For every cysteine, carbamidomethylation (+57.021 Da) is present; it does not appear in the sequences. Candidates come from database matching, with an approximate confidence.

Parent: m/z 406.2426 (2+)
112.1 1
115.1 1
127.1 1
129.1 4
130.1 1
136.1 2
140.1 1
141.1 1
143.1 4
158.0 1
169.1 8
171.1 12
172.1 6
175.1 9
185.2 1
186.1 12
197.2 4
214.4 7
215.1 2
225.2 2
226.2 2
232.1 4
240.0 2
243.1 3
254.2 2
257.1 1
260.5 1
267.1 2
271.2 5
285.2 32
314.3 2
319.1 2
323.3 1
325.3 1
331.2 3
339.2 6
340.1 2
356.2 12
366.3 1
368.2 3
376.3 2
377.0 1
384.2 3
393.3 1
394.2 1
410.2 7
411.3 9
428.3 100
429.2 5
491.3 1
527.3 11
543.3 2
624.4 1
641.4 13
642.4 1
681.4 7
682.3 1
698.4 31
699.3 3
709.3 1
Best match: IGNVPVGR (near certain)
Elemental formula: C35H62N12O10; Calculated mass: 810.4712 Da; Precursor error: -0.7 ppm; Intensity explained: 72%; Backbone bonds with an ion: 7 of 7; Neutral mass: 810.471 Da; Order taken from the database: none
Fragment annotation:
175.1 → y1
232.1 → y2
331.2 → y3
428.3 → y4
527.3 → y5
641.4 → y6
698.4 → y7
171.1 → b2
285.2 → b3
384.2 → b4
410.2 → y4-H2O
411.3 → y4-NH3
681.4 → y7-NH3
143.1 → a2
356.2 → a4
429.2 → y4 isotope
642.4 → y6 isotope
682.3 → y7-NH3 isotope
699.3 → y7 isotope

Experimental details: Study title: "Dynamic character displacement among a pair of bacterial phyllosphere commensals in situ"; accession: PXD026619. The study's record names Rhizobium sp. Leaf68 and Sphingomonas sp. Leaf257. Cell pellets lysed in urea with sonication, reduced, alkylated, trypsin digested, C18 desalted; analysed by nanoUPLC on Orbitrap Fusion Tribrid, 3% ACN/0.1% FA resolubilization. Proteolysis was carried out with trypsin. How were the spectra acquired? On Orbitrap Fusion, using HCD. Fragment tolerance: 0.5 m/z.